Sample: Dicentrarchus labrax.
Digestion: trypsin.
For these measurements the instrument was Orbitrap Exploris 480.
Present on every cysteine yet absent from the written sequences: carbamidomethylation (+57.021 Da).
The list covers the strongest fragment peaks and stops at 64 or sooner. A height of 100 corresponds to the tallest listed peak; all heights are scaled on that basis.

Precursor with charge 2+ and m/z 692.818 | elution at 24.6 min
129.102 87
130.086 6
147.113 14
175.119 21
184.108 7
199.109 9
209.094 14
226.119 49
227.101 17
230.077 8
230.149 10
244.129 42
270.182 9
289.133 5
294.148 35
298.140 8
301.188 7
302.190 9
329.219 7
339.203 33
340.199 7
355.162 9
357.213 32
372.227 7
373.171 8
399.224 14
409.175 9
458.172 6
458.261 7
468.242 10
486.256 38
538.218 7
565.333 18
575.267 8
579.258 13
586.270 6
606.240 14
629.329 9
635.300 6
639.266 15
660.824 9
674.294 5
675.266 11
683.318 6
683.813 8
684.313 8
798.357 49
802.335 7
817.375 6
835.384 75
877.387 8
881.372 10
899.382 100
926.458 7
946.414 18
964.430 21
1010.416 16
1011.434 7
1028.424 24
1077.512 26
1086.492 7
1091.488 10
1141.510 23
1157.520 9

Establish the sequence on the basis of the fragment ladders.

The precursor has m/z 692.818 and charge 2+, which gives a neutral mass of 1383.621 Da.

y-ion series, C-terminus onward, starting at 19.018 (water plus a proton):
y1 147.113: +128.095 = K
y2 294.148: +147.035 = M(+15.99)
y3 409.175: +115.027 = D
y4 538.218: +129.043 = E
y5 639.266: +101.048 = T
y6 802.335: +163.069 = Y
y7 899.382: +97.047 = P
y8 1028.424: +129.042 = E
y9 1141.510: +113.086 = L/I
The whole peptide (MH+) lies 243.12 above the last y ion, matching a gap that could be D + K, or G + W, or R + S

b series, N-terminal residue first, counted from a proton (1.007):
b2 244.129: +243.122 = a gap that could be D + K, or R + S
b3 357.213: +113.084 = L/I
b4 486.256: +129.043 = E
b(n) 1091.488: +605.232 = a gap, not read here
End of the b ladder to MH+ - H2O: 275.13 = a gap that could be F + Q, or K + M(+15.99)

Sequence with mass gaps: <243.122>LEPYTEDM[Oxidation]K. I and L are not distinguished.

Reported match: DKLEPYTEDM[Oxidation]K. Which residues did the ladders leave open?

243.122: DK, 243.122 by calculation
Peptide mass: 1383.623 Da (calculated).

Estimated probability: 0.99
Fragment matches: y1-H2O 129.102, y1-NH3 130.086, y1 147.113, b2-H2O 226.119, b2-NH3 227.101, y2-CH4SO 230.149, b2 244.129, y2 294.148, a3 329.219, b3-H2O 339.203, b3 357.213, y3 409.175, a4 458.261, b4-H2O 468.242, b4 486.256, y4 538.218, y5-CH4SO 575.267, int(PYTED) 606.240, y10²⁺ 635.300, y5 639.266, parent-CH4SO²⁺ 660.824, parent-H2O²⁺ 683.813, parent-H2O²⁺ 13C 684.313, y6 802.335, y7-CH4SO 835.384, y7-H2O 881.372, y7 899.382, y8-CH4SO 964.430, y8-H2O 1010.416, y8 1028.424, y9-CH4SO 1077.512, b9 1091.488, y9 1141.510